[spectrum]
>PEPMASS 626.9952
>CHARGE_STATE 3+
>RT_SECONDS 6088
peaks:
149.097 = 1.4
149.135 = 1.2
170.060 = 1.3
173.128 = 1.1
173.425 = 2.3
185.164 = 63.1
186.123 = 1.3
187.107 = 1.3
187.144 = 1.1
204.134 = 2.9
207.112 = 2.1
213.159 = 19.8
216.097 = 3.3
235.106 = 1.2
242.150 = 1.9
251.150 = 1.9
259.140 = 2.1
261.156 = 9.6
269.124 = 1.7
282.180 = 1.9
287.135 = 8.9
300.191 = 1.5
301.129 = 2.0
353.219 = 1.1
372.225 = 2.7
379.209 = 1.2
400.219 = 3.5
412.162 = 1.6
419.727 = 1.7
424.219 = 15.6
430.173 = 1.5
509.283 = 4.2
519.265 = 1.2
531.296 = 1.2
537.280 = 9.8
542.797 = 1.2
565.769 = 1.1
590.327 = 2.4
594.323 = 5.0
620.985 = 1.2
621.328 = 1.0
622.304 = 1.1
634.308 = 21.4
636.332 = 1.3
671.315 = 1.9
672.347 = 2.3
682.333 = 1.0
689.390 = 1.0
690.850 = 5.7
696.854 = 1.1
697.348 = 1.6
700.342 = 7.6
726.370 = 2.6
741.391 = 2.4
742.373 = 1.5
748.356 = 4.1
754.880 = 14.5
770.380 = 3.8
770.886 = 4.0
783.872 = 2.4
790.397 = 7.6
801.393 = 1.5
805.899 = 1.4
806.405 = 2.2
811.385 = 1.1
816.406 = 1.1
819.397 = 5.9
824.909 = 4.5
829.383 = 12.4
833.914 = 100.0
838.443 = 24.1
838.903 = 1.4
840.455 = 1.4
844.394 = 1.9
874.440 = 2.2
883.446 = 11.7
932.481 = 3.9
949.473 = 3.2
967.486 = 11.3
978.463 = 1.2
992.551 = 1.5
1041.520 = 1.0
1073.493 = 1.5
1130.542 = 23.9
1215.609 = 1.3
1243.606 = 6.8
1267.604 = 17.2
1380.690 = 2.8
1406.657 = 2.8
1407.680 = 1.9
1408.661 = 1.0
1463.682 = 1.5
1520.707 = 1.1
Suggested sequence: LVSAGAIHYEPFGIYGGK - firm
Modifications: none
Molecular formula: C89H131N21O24
Calculated monoisotopic mass: 1877.9676 Da
Explained intensity: 75%
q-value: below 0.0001
Source protein: MetQ/NlpA family ABC transporter substrate-binding protein (WMQ36_22105, A0ABV1DBB4)
Protein positions: 140-157
Species: Enterocloster hominis
Ion assignments: 185.164 a2, 186.123 y2-18, 187.107 y2-17, 204.134 y2, 213.159 b2, 216.097 internal-SAG, 242.150 internal-GAI, 251.150 internal-IH, 261.156 y3, 282.180 b3-18, 287.135 internal-SAGA, 300.191 b3, 301.129 internal-HY, 353.219 b4-18, 379.209 internal-GAIH, 412.162 internal-HYE-18, 419.727 y8(2+), 424.219 y4, 430.173 internal-HYE, 594.323 y6, 620.985 prec-18(3+), 634.308 y11(2+), 682.333 y12-17(2+), 690.850 y12(2+), 726.370 y13(2+), 741.391 y7, 754.880 y14(2+), 790.397 y15(2+), 824.909 y16-18(2+), 833.914 y16(2+), 838.443 y8, 874.440 y17-18(2+), 883.446 y17(2+), 949.473 y9-18, 967.486 y9, 1130.542 y10, 1267.604 y11, 1380.690 y12

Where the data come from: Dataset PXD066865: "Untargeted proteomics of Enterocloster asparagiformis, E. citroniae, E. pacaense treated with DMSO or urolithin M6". Digested with trypsin. Acquisition was done on Orbitrap Fusion.